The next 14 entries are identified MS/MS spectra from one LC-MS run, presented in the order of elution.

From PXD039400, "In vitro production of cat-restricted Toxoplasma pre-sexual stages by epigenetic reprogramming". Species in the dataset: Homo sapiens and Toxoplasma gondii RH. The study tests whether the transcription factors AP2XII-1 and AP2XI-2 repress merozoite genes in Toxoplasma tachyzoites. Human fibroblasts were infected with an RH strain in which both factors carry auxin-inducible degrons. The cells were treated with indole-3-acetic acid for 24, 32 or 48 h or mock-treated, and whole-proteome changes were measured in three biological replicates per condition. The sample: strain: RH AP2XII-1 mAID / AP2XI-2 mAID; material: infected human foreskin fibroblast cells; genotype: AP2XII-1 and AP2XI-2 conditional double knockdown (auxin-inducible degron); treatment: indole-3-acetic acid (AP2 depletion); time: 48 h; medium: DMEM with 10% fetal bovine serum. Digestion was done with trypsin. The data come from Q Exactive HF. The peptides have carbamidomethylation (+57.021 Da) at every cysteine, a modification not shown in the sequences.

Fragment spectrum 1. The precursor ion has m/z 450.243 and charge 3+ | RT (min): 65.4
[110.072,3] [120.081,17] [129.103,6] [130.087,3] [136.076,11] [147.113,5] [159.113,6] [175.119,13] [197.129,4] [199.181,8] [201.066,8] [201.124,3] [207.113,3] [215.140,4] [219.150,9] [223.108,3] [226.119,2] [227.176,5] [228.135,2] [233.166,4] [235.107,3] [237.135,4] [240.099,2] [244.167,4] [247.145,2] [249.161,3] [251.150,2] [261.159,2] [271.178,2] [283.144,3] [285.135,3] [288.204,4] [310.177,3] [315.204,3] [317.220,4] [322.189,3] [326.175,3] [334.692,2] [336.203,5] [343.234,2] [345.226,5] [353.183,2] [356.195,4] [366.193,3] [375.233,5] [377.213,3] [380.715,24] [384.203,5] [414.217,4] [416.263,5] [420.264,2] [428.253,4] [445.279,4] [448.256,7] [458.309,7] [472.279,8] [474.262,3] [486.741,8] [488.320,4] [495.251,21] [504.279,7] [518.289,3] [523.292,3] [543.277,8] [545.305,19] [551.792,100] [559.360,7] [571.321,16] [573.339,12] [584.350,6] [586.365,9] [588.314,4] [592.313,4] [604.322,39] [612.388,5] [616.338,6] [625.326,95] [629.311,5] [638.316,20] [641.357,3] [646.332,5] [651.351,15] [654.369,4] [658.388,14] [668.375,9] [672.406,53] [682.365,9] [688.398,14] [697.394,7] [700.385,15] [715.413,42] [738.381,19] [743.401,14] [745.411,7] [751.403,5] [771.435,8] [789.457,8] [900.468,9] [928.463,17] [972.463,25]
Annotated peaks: 120.081 is immonium F | 175.119 is y1 | 219.150 is a2 | 247.145 is b2 | 283.144 is int PAN | 322.189 is y2 | 380.715 is y6++ | 486.741 is y8-NH3++ | 495.251 is y8++ | 543.277 is y9-NH3++ | 551.792 is y9++ | 604.322 is y5 | 625.326 is y10++ | 743.401 is y6-NH3 | 745.411 is b6 | 972.463 is y8-NH3
What it could be:
- VFLNDRPANFR, 0.99
Elemental formula: C61H93N19O16; Protein's organism: Toxoplasma gondii

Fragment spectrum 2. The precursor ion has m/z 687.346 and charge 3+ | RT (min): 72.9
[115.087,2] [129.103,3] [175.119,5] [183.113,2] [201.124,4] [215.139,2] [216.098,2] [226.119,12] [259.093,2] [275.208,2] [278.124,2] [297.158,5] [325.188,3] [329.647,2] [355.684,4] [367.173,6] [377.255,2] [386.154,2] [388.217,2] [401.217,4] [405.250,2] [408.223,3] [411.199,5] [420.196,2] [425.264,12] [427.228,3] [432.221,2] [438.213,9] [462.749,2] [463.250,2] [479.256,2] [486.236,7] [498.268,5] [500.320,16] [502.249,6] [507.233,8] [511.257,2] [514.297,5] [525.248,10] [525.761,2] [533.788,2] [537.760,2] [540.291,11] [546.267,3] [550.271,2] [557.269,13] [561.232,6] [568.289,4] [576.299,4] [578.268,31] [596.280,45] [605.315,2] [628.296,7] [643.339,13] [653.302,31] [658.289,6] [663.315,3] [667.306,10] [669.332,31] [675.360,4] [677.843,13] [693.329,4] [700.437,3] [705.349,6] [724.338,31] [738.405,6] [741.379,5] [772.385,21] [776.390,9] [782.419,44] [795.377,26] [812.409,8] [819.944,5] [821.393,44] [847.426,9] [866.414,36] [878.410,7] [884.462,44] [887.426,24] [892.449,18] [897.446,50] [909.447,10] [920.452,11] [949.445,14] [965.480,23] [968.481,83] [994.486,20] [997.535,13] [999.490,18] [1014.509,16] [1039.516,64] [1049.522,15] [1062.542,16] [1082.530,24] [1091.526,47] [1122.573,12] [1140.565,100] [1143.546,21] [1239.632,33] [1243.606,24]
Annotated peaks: 175.119 is y1 | 183.113 is int VT-H2O | 201.124 is int VT | 226.119 is int PQ | 278.124 is b3-H2O | 297.158 is int APQ | 325.188 is int PQV | 367.173 is b4 | 411.199 is b9++ | 420.196 is b5-H2O | 425.264 is y3 | 438.213 is b5 | 502.249 is b11-H2O++ | 507.233 is b6-H2O | 511.257 is b11++ | 525.248 is b6 | 540.291 is y4 | 578.268 is b7-H2O | 596.280 is b7 | 669.332 is y5 | 693.329 is b8 | 782.419 is y6 | 821.393 is b9 | 847.426 is y16++ | 866.414 is b18-NH3++ | 897.446 is y7 | 920.452 is b10 | 968.481 is y8 | 1039.516 is y9 | 1140.565 is y10 | 1239.632 is y11
What it could be:
- ASHAASAPQVTAADIEDLHR, 0.99
Elemental formula: C86H138N28O31; Protein's organism: Toxoplasma gondii
Probable co-eluting peptide: M[+15.9949]LQDGPPPLPQAAAGGGSGYR, 3+, precursor 686.00. Ions: 561.232 is b5 | 653.302 is y7 | 658.289 is b6 | 724.338 is y8 | 795.377 is y9 | 965.480 is b9 | 1091.526 is y12

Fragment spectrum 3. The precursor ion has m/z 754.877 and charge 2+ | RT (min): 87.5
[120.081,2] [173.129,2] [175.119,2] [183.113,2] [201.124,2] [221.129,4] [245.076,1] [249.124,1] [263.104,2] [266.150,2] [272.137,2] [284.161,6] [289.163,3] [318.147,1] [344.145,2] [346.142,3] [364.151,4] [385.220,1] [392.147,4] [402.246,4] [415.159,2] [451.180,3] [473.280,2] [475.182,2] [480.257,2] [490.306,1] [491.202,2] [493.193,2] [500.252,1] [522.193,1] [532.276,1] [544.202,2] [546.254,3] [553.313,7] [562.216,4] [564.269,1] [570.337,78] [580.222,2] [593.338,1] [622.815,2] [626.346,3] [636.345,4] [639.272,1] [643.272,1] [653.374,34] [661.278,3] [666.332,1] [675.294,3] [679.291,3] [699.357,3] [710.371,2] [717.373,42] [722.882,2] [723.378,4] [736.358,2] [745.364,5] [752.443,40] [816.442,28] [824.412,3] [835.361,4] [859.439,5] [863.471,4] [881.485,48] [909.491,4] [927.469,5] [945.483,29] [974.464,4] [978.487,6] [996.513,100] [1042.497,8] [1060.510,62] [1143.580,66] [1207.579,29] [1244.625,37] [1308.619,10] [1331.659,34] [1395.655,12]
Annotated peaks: 120.081 is immonium F | 173.129 is a2 | 175.119 is y1 | 183.113 is b2-H2O | 201.124 is b2 | 221.129 is int TF-CO | 245.076 is int DE | 249.124 is int TF | 263.104 is int FD | 272.137 is y2-NH3 | 284.161 is b3-H2O | 289.163 is y2 | 344.145 is int DEV | 346.142 is int TFD-H2O | 364.151 is int TFD | 385.220 is y3-NH3 | 392.147 is int FDE | 402.246 is y3 | 451.180 is int STFD | 473.280 is y4 | 493.193 is int TFDE | 546.254 is b5-H2O | 553.313 is y5-NH3 | 564.269 is b5 | 570.337 is y5 | 653.374 is y6-CH4SO | 675.294 is b6-H2O | 717.373 is y6 | 752.443 is y7-CH4SO | 816.442 is y7 | 881.485 is y8-CH4SO | 927.469 is y8-H2O | 945.483 is y8 | 996.513 is y9-CH4SO | 1042.497 is y9-H2O | 1060.510 is y9 | 1143.580 is y10-CH4SO | 1207.579 is y10 | 1244.625 is y11-CH4SO | 1308.619 is y11 | 1331.659 is y12-CH4SO | 1395.655 is y12
What it could be:
- ISTFDEVM[+15.9949]PALNR, 0.99
Elemental formula: C65H105N17O22S

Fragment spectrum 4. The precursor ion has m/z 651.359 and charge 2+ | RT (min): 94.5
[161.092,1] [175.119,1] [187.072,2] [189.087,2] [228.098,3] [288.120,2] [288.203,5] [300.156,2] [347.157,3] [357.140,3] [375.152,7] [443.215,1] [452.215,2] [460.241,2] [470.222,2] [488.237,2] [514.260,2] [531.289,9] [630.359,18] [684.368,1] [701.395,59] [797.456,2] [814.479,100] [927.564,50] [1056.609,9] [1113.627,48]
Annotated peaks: 161.092 is a2 | 175.119 is y1 | 187.072 is int GE | 189.087 is b2 | 228.098 is b3-H2O | 288.120 is int TGE | 288.203 is y2 | 300.156 is int GEI | 347.157 is a4 | 357.140 is b4-H2O | 375.152 is b4 | 460.241 is a5 | 470.222 is b5-H2O | 488.237 is b5 | 514.260 is y4-NH3 | 531.289 is y4 | 630.359 is y5 | 684.368 is y6-NH3 | 701.395 is y6 | 797.456 is y7-NH3 | 814.479 is y7 | 927.564 is y8 | 1056.609 is y9 | 1113.627 is y10
What it could be:
- STGEILAVNEIR, 0.99
Elemental formula: C55H96N16O20; Protein's organism: Toxoplasma gondii

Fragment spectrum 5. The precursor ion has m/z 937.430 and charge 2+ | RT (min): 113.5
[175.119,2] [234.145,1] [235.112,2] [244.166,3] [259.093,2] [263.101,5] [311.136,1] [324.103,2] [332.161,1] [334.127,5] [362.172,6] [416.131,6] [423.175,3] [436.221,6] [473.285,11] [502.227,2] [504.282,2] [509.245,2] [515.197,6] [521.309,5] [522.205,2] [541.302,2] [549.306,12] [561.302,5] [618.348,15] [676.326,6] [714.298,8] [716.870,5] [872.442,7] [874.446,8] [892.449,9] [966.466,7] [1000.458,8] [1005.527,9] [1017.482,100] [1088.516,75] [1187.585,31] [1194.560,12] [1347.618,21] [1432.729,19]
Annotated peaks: 234.145 is y2 | 334.127 is b3 | 618.348 is y6 | 966.466 is y9 | 1194.560 is y11
What it could be:
- MMAAFQDIM[+15.9949]SNPSSISK, 0.90
Elemental formula: C78H128N20O27S3

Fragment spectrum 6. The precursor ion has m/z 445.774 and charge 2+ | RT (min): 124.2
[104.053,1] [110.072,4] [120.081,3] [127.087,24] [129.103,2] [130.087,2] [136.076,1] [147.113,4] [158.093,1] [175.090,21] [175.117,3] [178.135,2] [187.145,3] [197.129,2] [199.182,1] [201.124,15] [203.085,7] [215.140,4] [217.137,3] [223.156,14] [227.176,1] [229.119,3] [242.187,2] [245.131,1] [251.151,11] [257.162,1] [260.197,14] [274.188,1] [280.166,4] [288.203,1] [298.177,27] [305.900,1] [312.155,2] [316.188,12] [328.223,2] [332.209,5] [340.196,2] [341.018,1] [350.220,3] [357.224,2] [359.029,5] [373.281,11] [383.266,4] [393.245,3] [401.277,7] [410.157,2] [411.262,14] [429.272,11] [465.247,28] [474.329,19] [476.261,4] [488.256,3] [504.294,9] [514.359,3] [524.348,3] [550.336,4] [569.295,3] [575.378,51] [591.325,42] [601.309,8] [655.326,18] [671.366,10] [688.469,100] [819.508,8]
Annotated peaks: 104.053 is immonium M | 129.103 is y1-H2O | 130.087 is y1-NH3 | 147.113 is y1 | 175.090 is a2 | 187.145 is int LT-CO | 197.129 is int LT-H2O | 199.182 is int LL-CO | 203.085 is b2 | 215.140 is int LT | 217.137 is int ML-CO | 227.176 is int LL | 242.187 is y2-H2O | 245.131 is int ML | 260.197 is y2 | 298.177 is int LTT-H2O | 316.188 is int LTT | 328.223 is int TLL | 373.281 is y3 | 429.272 is int LTTL | 474.329 is y4 | 575.378 is y5 | 688.469 is y6 | 819.508 is y7
What it could be:
- AMLTTLLK, 0.99
Elemental formula: C40H75N9O11S; Protein's organism: Toxoplasma gondii

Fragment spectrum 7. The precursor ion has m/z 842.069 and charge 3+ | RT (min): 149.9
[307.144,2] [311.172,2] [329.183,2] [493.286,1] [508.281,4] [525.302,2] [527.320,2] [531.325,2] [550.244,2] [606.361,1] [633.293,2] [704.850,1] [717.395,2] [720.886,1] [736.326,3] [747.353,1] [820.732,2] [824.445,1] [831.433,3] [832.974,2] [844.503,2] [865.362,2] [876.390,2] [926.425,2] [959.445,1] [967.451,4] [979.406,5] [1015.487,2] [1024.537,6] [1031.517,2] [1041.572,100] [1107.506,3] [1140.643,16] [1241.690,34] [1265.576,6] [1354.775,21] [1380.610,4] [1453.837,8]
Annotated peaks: 307.144 is y2 | 527.320 is b5 | 550.244 is y4 | 633.293 is y10++ | 736.326 is y5 | 747.353 is y12++ | 820.732 is p-CH4SO+++ | 865.362 is y6 | 876.390 is y14++ | 979.406 is y7 | 1031.517 is b9 | 1107.506 is y8 | 1265.576 is y10 | 1380.610 is y11
What it could be:
- GIDKLM[+15.9949]VEELDGTKNEWGWCK, 0.90
Elemental formula: C110H170N28O36S2; Protein's organism: Toxoplasma gondii
Probable co-eluting peptide: QTVITVPLNGEGVSIR, 2+, precursor 841.98. Ions: 329.183 is b3 | 531.325 is y5 | 717.395 is y7 | 831.433 is y8 | 1041.572 is y10 | 1140.643 is y11 | 1241.690 is y12 | 1354.775 is y13 | 1453.837 is y14

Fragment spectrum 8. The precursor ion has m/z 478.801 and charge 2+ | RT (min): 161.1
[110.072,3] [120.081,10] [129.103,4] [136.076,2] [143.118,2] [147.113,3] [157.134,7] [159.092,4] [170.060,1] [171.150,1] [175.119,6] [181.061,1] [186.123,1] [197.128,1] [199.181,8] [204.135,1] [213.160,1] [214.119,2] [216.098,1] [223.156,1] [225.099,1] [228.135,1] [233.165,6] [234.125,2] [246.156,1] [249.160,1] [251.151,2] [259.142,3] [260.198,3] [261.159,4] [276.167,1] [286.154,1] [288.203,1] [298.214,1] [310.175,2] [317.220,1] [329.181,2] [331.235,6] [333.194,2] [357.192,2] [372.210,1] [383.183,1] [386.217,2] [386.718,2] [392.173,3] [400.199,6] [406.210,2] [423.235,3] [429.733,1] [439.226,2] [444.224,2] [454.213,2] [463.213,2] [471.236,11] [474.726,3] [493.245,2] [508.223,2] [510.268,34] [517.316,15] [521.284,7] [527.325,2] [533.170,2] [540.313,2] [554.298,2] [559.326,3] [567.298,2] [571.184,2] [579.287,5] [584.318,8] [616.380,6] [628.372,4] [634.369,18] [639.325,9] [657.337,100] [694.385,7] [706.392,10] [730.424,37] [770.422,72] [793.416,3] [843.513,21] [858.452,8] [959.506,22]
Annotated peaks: 129.103 is y1-H2O | 147.113 is y1 | 159.092 is immonium W | 199.181 is a2 | 260.198 is y2 | 331.235 is y3 | 517.316 is y4 | 616.380 is y5 | 730.424 is y6 | 843.513 is y7
What it could be:
- ILNVWALK, 0.99
Elemental formula: C47H77N11O10; Protein's organism: Toxoplasma gondii
Probable co-eluting peptide: ALIFSFTR, 2+, precursor 477.78. Ions: 175.119 is y1 | 276.167 is y2 | 298.214 is b3 | 423.235 is y3 | 510.268 is y4 | 657.337 is y5 | 770.422 is y6

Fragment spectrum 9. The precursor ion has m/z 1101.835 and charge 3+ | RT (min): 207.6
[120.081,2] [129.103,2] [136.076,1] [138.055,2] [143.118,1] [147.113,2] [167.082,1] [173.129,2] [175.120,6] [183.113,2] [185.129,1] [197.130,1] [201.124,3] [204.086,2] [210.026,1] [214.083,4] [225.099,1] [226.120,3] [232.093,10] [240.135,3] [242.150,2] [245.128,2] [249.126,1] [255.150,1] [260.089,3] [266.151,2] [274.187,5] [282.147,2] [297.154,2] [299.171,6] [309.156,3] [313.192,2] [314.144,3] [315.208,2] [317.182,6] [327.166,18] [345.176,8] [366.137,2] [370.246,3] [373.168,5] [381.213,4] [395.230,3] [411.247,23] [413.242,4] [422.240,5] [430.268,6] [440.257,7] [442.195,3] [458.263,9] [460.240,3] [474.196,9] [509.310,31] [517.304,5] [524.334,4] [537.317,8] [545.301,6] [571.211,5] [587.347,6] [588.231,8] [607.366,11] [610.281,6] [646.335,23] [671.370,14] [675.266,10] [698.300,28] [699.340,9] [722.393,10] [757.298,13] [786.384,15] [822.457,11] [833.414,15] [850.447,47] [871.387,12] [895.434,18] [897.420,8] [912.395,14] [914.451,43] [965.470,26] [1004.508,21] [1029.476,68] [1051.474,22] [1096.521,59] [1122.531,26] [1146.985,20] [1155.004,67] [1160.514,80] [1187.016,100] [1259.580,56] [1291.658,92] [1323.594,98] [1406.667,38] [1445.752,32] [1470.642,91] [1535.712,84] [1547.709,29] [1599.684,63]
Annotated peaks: 120.081 is immonium F | 136.076 is immonium Y | 173.129 is int SL-CO | 175.120 is y1 | 183.113 is int SL-H2O | 201.124 is int SL | 214.083 is b3-H2O | 232.093 is b3 | 260.089 is int SGD | 274.187 is y2 | 317.182 is a4 | 327.166 is b4-H2O | 345.176 is b4 | 411.247 is y3 | 430.268 is a5 | 440.257 is b5-H2O | 458.263 is b5 | 524.334 is y4 | 545.301 is b6 | 588.231 is int PSSSDN | 607.366 is y5-CH4SO | 671.370 is y5 | 699.340 is b8-H2O | 722.393 is y6-CH4SO | 786.384 is y6 | 897.420 is y7-NH3 | 914.451 is y7 | 1029.476 is y8 | 1096.521 is y9-CH4SO | 1160.514 is y9 | 1187.016 is y20++ | 1259.580 is y10-CH4SO | 1323.594 is y10 | 1470.642 is y11 | 1599.684 is y12
What it could be:
- SGSLLSGDLTPSSSDNSVEFYMDQDM[+15.9949]IHVR, 0.99
Elemental formula: C138H215N37O53S2; Protein's organism: Toxoplasma gondii

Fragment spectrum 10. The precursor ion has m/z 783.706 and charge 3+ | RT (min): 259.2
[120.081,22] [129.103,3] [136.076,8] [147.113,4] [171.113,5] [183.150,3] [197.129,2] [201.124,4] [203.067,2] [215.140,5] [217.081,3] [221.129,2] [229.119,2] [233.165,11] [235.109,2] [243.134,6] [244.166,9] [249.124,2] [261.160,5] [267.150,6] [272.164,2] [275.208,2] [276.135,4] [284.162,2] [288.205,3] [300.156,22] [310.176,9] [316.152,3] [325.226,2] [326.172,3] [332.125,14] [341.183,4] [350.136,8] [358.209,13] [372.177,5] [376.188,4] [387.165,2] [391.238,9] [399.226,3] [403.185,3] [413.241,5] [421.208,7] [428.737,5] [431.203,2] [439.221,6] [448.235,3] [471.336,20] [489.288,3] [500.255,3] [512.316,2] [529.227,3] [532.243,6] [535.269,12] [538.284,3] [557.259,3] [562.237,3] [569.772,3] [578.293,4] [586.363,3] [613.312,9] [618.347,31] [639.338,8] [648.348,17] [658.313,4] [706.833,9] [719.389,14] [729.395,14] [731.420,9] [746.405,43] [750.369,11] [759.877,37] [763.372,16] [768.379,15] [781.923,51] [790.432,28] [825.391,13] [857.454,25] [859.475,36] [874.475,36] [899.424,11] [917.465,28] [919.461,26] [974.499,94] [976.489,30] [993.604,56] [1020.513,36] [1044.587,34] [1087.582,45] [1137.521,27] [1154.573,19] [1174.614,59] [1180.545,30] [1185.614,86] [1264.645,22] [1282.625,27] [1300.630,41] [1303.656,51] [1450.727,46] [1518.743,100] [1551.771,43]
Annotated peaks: 120.081 is immonium F | 129.103 is y1-H2O | 147.113 is y1 | 203.067 is b2 | 275.208 is y2 | 316.152 is int DVT | 325.226 is int PVK | 332.125 is b3-H2O | 350.136 is b3 | 403.185 is int SDVT | 586.363 is y5 | 859.475 is y7 | 974.499 is y8 | 1087.582 is y9 | 1174.614 is y10 | 1303.656 is y11 | 1450.727 is y12 | 1551.771 is y13
What it could be:
- DSFFSDVTFESLDICDPVKK, 0.99
Elemental formula: C105H157N23O36S; Protein's organism: Toxoplasma gondii

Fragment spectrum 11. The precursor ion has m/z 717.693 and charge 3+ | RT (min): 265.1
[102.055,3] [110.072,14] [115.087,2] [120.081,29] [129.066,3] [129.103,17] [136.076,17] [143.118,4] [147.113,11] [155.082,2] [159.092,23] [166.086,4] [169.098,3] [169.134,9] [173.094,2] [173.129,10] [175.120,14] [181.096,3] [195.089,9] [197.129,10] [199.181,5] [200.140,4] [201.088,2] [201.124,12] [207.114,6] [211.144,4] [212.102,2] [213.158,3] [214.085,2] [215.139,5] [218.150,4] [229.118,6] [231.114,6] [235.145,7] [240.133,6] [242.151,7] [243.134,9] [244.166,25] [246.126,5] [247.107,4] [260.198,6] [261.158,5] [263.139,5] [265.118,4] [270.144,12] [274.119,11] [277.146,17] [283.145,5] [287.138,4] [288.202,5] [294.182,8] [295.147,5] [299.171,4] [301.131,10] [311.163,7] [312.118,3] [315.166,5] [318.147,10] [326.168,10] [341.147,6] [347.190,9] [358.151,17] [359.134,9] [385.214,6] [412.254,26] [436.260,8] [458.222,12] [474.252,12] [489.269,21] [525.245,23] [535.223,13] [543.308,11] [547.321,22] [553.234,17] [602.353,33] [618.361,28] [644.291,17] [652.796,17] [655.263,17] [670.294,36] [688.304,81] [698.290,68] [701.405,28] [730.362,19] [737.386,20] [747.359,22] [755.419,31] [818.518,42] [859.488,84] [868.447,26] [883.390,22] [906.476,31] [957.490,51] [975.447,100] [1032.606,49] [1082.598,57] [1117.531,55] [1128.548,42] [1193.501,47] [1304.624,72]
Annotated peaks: 102.055 is immonium E | 129.103 is y1-H2O | 136.076 is immonium Y | 147.113 is y1 | 159.092 is immonium W | 246.126 is a2 | 274.119 is b2 | 347.190 is y3 | 489.269 is y5 | 553.234 is b9-NH3++ | 602.353 is y6 | 701.405 is y7 | 755.419 is y8-NH3 | 859.488 is y9 | 1193.501 is b10
What it could be:
- SWTYKDPEDAVSAVIAAAEK, 0.85
- other, 0.15
Elemental formula: C96H147N23O33

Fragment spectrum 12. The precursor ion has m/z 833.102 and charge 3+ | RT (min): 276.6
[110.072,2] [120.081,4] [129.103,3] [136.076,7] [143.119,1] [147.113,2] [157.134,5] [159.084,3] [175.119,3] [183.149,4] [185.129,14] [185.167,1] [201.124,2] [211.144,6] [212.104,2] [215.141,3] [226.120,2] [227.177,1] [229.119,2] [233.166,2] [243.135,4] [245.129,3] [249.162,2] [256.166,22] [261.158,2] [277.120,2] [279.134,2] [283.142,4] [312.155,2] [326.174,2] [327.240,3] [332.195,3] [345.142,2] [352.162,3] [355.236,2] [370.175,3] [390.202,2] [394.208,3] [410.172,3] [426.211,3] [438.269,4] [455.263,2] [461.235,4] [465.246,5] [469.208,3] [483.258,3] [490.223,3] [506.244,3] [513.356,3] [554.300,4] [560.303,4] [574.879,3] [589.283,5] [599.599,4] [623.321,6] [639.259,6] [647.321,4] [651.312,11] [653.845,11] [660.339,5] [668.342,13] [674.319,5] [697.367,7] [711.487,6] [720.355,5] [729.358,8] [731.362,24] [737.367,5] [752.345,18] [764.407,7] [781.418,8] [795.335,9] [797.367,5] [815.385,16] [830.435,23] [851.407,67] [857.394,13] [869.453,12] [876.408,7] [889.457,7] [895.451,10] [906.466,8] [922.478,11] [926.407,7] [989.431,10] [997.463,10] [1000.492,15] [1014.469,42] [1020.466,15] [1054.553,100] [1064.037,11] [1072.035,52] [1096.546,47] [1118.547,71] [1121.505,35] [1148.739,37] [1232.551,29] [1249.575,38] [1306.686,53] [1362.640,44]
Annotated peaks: 110.072 is immonium H | 129.103 is y1-H2O | 136.076 is immonium Y | 147.113 is y1 | 157.134 is a2 | 185.129 is b2 | 212.104 is int PGG | 256.166 is b3 | 261.158 is y2 | 283.142 is int PGGA | 327.240 is a4 | 332.195 is y3 | 355.236 is b4 | 370.175 is int PGGAS | 461.235 is y4 | 483.258 is int PGGASL | 560.303 is y5 | 697.367 is y6 | 729.358 is y12-H2O++ | 857.394 is y7 | 1020.466 is y8 | 1072.035 is y20++ | 1121.505 is y9 | 1232.551 is y10-NH3 | 1249.575 is y10 | 1362.640 is y11
What it could be:
- ALAVPGGASLANLLQTYCHVEANK, 0.99
Elemental formula: C109H177N31O34S; Protein's organism: Toxoplasma gondii

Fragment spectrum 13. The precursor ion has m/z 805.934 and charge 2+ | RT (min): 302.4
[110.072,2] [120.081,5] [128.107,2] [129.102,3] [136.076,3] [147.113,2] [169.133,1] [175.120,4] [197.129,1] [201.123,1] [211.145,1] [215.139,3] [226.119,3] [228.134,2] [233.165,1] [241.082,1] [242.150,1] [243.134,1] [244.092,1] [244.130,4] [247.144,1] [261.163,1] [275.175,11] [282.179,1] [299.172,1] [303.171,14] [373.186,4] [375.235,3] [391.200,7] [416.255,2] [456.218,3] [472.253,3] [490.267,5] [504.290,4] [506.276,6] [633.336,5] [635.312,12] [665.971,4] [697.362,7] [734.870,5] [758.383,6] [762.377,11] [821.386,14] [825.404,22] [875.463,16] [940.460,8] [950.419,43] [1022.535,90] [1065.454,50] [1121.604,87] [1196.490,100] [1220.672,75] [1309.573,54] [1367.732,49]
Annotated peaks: 120.081 is immonium F | 175.120 is y1 | 215.139 is int LE-CO | 226.119 is b2-H2O | 243.134 is int LE | 244.130 is b2 | 247.144 is int FV | 373.186 is b3-H2O | 391.200 is b3 | 472.253 is b4-H2O | 490.267 is b4 | 504.290 is y4 | 633.336 is y5 | 762.377 is y6 | 875.463 is y7 | 1022.535 is y8 | 1121.604 is y9 | 1220.672 is y10 | 1367.732 is y11
What it could be:
- DKFVVFLEEVMVR, 0.99
Elemental formula: C75H119N17O20S; Protein's organism: Toxoplasma gondii

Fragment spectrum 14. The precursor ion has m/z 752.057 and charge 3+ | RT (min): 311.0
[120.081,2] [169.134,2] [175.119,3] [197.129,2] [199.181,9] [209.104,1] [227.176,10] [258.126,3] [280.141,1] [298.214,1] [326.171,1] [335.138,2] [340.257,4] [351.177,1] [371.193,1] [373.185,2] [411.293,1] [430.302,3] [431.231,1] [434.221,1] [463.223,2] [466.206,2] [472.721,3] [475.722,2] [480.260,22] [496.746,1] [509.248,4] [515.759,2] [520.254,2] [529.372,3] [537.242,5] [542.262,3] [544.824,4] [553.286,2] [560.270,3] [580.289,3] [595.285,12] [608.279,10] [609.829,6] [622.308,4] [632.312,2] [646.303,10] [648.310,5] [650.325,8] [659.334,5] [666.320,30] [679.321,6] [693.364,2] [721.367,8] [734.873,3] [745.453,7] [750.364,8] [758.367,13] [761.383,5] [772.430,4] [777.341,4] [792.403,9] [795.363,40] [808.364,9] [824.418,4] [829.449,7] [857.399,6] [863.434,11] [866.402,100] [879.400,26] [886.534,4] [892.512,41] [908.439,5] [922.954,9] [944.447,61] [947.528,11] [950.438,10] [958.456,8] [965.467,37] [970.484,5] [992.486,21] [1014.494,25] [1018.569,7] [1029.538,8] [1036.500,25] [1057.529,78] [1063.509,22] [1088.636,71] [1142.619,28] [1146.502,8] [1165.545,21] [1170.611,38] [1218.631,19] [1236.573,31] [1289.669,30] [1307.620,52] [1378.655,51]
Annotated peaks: 120.081 is immonium F | 175.119 is y1 | 199.181 is a2 | 209.104 is int AH | 227.176 is b2 | 280.141 is int AAH | 298.214 is int LLA | 340.257 is b3 | 351.177 is int AAHA | 371.193 is int LAGE | 411.293 is b4 | 463.223 is y4-NH3 | 480.260 is y4 | 595.285 is y5 | 609.829 is b13++ | 648.310 is y6-H2O | 666.320 is y6 | 758.367 is y15++ | 777.341 is y7-H2O | 795.363 is y7 | 866.402 is y8 | 947.528 is b10 | 965.467 is y9 | 1014.494 is y21++ | 1018.569 is b11 | 1036.500 is y10 | 1165.545 is y11 | 1218.631 is b13 | 1236.573 is y12 | 1289.669 is b14 | 1307.620 is y13 | 1378.655 is y14
What it could be:
- LLLAGEAAHAAAEAVAEADSFAR, 0.99
Elemental formula: C98H156N28O33; Protein's organism: Toxoplasma gondii